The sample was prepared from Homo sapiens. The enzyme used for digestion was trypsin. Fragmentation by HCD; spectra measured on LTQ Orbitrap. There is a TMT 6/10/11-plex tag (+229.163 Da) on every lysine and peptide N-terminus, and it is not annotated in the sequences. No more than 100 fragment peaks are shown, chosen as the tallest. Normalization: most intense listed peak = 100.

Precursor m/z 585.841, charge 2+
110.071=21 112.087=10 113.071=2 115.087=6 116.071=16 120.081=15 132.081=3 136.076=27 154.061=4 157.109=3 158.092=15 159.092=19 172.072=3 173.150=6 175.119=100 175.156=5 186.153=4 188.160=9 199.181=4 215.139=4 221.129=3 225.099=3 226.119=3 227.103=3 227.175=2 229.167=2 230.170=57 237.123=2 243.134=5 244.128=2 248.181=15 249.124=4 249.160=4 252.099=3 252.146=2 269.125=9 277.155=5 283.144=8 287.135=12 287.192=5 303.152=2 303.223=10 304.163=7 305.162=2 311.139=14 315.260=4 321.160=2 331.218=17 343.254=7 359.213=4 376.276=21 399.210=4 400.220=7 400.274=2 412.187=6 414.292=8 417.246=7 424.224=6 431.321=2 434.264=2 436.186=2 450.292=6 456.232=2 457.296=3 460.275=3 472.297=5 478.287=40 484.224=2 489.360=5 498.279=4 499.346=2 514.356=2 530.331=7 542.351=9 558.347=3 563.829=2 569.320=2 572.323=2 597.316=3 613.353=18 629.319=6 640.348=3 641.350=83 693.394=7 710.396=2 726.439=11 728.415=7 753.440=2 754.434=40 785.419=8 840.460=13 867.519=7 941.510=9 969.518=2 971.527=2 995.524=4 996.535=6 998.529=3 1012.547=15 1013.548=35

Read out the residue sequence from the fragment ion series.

With m/z 585.841 and charge 2+, the precursor has a neutral mass of 1169.667 Da.

y ladder, starting at 19.018 for water plus a proton, read from the C-terminus:
y1 175.119: +156.101 = R
y2 304.163: +129.044 = E
y3 417.246: +113.083 = L/I
y4 530.331: +113.085 = L/I
y5 693.394: +163.063 = Y
y6 840.460: +147.066 = F
Last y -> MH+ (whole peptide): 330.21 = T with the terminal +229.16

b series | from N-terminus | start H+ (1.007):
b1 331.218: +330.211 = T with the terminal +229.16
b2 478.287: +147.069 = F
b3 641.350: +163.063 = Y
b4 754.434: +113.084 = L/I
b5 867.519: +113.085 = L/I
The gap from the last b ion to the whole peptide (MH+, less water) is 285.15, which corresponds to a gap that may be E + R, or V + W (this step gives no order)

Calculated mass 1169.665 Da; matched peptide TFYIIER. Note that the steps do not separate L from I.

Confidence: high
Fragment annotation:
| m/z | ion |
|---|---|
| 112.087 | Imm-R-NH3 |
| 120.081 | Imm-F |
| 136.076 | Imm-Y |
| 157.109 | y1-H2O |
| 158.092 | y1-NH3 |
| 175.119 | y1 |
| 199.181 | internal II-CO |
| 215.139 | internal IE-CO |
| 227.175 | internal II |
| 230.170 | whole tag |
| 243.134 | internal IE |
| 249.160 | internal YI-CO |
| 277.155 | internal YI |
| 283.144 | internal FY-CO |
| 287.135 | y2-NH3 |
| 303.223 | a1 |
| 304.163 | y2 |
| 311.139 | internal FY |
| 331.218 | b1 |
| 400.220 | y3-NH3 |
| 417.246 | y3 |
| 424.224 | internal FYI |
| 450.292 | a2 |
| 460.275 | b2-H2O |
| 478.287 | b2 |
| 530.331 | y4 |
| 613.353 | a3 |
| 641.350 | b3 |
| 693.394 | y5 |
| 726.439 | a4 |
| 754.434 | b4 |
| 840.460 | y6 |
| 867.519 | b5 |